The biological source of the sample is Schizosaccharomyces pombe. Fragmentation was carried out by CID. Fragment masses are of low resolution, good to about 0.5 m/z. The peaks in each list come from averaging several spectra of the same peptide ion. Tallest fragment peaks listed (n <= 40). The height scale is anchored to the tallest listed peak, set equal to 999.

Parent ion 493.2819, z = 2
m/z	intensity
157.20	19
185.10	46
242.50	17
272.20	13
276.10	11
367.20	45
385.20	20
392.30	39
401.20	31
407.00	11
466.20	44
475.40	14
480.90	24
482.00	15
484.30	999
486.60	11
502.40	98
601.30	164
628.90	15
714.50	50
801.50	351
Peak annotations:
ion	m/z
y7	801.50
y5	601.30
y4	502.40
y6	714.50
b2	185.10
b4-18	367.20
b5-18	466.20
y7-18^2	392.30
y7^2	401.20
b4	385.20
y2	276.10
Sequences that fit: {"ALSIVPEEK": 0.99}
Modified residues: none | Molecular formula: C44H76N10O15 | Calculated monoisotopic mass: 984.5492 Da | Share of listed intensity explained: 44% | Source protein: GrpE protein homolog, mitochondrial (mge1, O43047) | Position in protein: 124-132 | Protein's organism: Schizosaccharomyces pombe | Residues the ladder does not order: A1-L2, P6-E7, E8-K9